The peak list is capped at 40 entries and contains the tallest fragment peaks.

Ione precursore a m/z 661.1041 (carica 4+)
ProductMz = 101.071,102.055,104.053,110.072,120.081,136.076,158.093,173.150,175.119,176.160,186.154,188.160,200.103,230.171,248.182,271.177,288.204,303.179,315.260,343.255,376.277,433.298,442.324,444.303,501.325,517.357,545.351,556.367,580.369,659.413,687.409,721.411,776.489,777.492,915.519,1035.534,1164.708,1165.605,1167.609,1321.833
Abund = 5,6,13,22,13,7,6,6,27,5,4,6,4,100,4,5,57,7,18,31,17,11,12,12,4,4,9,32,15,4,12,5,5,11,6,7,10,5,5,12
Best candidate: (tmt)-LVNMLDAVQENQHK(tmt)MEQR
ID confidence: 90%
Modifications: a TMT 6/10/11-plex tag on the N-terminus and a TMT 6/10/11-plex tag on K14 | Chemical formula: C106[13C]8H191N31[15N]2O34S2 | Theoretical neutral mass: 2640.3882 Da | Backbone bonds with an ion: 7 of 17 | Source protein: Caveolae-associated protein 2 (CAVIN2, O95810) | Observed mass: 2640.387 Da | Order not fixed by the main ion series: L5-D6, A7-E16
Ion assignments: Q immonium 101.071, E immonium 102.055, M immonium 104.053, H immonium 110.072, y1-17 158.093, y1 175.119, whole tag 230.171, y2 303.179, a1 315.260, b1 343.255, b2 442.324, b3 556.367, a4 659.413, b4 687.409, b6 915.519

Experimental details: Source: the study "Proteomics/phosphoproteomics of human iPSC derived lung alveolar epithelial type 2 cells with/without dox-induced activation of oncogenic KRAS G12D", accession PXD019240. Sample organism: Homo sapiens. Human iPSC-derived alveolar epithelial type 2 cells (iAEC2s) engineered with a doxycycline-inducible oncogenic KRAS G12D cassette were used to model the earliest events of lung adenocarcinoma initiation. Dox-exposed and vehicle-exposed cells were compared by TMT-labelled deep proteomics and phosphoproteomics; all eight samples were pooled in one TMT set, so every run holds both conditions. The sample: strain: iPSC line with NKX2-1 GFP and SFTPC tdTomato reporters; material: iPSC-derived alveolar epithelial type 2 cells; genotype: doxycycline-inducible KRAS G12D in AAVS1; extract: whole proteome; tmt mix: doxycycline vs vehicle. Peptides were produced with trypsin as the protease. MS/MS acquired on Q Exactive HF-X. The peak lists were processed by MaxQuant, which moves fragments of known charge to their 1+ m/z.